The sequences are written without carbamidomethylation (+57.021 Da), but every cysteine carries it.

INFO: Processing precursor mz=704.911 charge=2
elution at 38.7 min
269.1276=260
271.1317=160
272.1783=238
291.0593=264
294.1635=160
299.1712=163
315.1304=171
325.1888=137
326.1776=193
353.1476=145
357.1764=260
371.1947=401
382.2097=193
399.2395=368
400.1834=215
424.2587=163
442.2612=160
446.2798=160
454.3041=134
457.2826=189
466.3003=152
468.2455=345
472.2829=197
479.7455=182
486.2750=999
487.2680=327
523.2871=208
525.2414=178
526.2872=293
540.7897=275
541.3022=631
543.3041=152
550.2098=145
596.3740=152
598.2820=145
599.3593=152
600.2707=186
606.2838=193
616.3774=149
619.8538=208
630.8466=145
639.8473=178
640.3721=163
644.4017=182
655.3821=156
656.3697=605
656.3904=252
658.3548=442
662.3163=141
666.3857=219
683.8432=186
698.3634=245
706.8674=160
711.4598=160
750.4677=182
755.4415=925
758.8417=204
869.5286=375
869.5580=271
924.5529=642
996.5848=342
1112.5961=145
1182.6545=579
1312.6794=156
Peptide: LIADAGLVGLPNAGK
Certainty: 99%
Modified residues: none
Chemical formula: C63H109N17O19
Theoretical neutral mass: 1407.8086 Da
Bond coverage: 7 of 14
Protein match: GTPase Obg (obg, Q57B45)
Stretches of unproven order: A3-D4, A5-G6, P11-K15
Interpreted peaks: 486.2750 -> y5+, 599.3593 -> y6+, 656.3697 -> y7+, 755.4415 -> y8+, 996.5848 -> y11+, 1182.6545 -> y13+, 541.3022 -> b6+, 639.8473 -> y14-NH3++, 523.2871 -> b6-H2O+, 315.1304 -> ADAG internal, 325.1888 -> LPN internal, 357.1764 -> DAGL internal, 371.1947 -> IADA internal, 382.2097 -> GLPN internal

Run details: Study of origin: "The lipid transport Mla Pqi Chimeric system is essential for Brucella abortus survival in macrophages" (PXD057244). The sample was obtained from Brucella abortus. Sample details: material: cell lysate; extract: Strep-tag affinity pull-down of MpcA (MagStrep XT beads). The protein sample was treated with trypsin for digestion. Analysis was carried out on timsTOF Pro.